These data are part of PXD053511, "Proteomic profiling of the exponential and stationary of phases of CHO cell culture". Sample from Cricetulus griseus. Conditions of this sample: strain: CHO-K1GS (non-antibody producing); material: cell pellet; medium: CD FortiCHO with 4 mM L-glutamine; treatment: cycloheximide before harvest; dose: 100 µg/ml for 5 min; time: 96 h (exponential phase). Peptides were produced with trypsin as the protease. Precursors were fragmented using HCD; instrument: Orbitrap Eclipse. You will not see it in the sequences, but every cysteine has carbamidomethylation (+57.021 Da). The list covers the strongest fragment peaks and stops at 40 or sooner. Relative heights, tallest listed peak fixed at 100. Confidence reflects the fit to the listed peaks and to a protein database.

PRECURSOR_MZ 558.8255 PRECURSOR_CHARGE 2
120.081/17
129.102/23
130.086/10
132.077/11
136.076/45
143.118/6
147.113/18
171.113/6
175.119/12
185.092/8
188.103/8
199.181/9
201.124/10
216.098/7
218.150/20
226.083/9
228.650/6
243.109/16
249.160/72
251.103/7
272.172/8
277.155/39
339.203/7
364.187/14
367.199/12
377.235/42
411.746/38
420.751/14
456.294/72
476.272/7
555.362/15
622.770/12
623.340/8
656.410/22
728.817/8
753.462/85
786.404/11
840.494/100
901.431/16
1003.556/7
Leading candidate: LYSPTVPLAR
Conf.: almost certain, 99%
Modified residues: none
Theoretical neutral mass: 1115.6339 Da
Bond coverage: 7 of 9
Order not shown by the fragments: P7-A9
Peak identities: {"imm(Y)": 136.076, "y1": 175.119, "int. SP": 185.092, "int. TV": 201.124, "a2": 249.160, "int. YS": 251.103, "b2": 277.155, "b3": 364.187, "y7²⁺": 377.235, "y8-H2O²⁺": 411.746, "y8²⁺": 420.751, "y4": 456.294, "y5": 555.362, "y6": 656.410, "y7": 753.462, "y8": 840.494, "y9": 1003.556}